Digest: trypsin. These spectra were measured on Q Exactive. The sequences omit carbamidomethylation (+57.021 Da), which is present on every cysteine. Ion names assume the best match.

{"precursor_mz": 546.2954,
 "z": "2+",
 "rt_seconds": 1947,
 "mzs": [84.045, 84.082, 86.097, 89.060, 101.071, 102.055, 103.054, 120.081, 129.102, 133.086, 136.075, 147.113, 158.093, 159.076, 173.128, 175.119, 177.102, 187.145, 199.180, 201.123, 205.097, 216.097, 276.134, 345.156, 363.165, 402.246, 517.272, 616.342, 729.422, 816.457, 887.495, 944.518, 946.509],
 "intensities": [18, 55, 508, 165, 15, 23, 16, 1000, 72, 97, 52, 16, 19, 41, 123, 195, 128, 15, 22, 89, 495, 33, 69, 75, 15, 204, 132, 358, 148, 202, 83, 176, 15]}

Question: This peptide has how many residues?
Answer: Length: 10 residues.

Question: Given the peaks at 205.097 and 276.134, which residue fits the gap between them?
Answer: Delta = 71.037; match: alanine (A) (residue mass 71.037).

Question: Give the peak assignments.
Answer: y1 +R at 175.119; y3 +NL at 402.246; y4 +D at 517.272; y5 +V at 616.342; y6 +I at 729.422; y7 +S at 816.457; y8 +A at 887.495; y9 +G at 944.518; b2 +FG at 205.097; b3 +A at 276.134; b4 +S at 363.165; y1-NH3 at 158.093; b4-H2O at 345.156; a2 at 177.102; int(AS) at 159.076; int(SI-CO) at 173.128; int(SI) at 201.123; int(GAS) at 216.097; immonium L/I at 86.097; immonium F at 120.081

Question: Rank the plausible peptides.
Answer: FGASIVDNLR [confident, 99%]

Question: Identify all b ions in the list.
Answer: b2, b3 and b4.